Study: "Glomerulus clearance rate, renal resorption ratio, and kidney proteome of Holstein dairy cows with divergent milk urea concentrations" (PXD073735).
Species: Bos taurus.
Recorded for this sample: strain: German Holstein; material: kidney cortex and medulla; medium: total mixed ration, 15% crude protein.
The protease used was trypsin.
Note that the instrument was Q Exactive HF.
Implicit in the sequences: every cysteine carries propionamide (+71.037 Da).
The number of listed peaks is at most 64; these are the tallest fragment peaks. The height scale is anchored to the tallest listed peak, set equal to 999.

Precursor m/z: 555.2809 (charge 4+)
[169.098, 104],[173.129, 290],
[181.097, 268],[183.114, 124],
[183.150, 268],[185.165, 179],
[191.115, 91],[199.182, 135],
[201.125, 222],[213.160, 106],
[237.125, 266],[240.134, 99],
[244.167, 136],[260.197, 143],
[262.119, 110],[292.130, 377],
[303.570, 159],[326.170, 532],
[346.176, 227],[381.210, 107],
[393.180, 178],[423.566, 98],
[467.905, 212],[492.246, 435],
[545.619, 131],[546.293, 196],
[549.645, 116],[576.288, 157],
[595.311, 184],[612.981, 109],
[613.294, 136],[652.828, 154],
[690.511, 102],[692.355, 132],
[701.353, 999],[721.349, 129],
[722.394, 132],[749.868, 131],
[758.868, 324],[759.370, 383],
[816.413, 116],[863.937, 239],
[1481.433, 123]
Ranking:
1. VTYQPLDPDSHDKDLSFIK: 90%
Modified residues: none | Calculated monoisotopic mass: 2217.0954 Da | Precursor mass error: -0.4 ppm | Bonds covered: 7 of 18 | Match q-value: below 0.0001 | From protein: 6-phosphofructo-2-kinase/fructose-2,6-bisphosphatase 2 (PFKFB2, P26285) | Measured neutral mass: 2217.094 Da
Fragment assignments: 260.197 -> y2+ +IK, 595.311 -> y10++, 652.828 -> y11++ +D, 701.353 -> y12++ +P, 467.905 -> y12+++, 758.868 -> y13++ +D, 863.937 -> y15++ +PL, 576.288 -> y15+++, 201.125 -> b2+ +VT, 492.246 -> b4+ +YQ, 692.355 -> y12-H2O++, 749.868 -> y13-H2O++, 183.114 -> b2-H2O+, 346.176 -> b3-H2O+, 173.129 -> a2+, 292.130 -> internal-YQ, 326.170 -> internal-PLD, 393.180 -> internal-TYQ, 759.370 -> y13++ isotope